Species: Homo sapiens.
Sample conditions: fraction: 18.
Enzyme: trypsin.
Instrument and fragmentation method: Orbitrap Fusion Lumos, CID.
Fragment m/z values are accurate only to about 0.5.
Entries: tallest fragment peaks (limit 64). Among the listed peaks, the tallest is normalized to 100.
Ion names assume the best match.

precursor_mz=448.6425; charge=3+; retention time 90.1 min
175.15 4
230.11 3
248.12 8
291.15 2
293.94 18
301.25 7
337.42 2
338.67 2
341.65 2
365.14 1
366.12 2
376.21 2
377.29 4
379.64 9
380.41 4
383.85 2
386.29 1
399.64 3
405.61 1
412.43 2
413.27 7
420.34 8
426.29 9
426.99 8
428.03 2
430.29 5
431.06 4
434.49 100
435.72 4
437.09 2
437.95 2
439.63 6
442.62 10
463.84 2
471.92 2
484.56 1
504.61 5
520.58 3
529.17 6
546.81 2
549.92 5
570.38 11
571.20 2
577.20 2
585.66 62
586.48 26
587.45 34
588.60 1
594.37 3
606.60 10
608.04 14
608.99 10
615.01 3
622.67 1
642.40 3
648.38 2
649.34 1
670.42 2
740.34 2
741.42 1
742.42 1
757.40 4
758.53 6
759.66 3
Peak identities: 175.15 (y1) | 293.94 (y5²⁺ or b1²⁺) | 379.64 (y7²⁺ or b3²⁺) | 442.62 (precursor-H2O³⁺) | 570.38 (y5-NH3) | 571.20 (y5-NH3 iso1) | 585.66 (b7²⁺) | 587.45 (y5 or b1)
Assignment: [TMT6plex]-K[TMT6plex]GIVSLLR 80%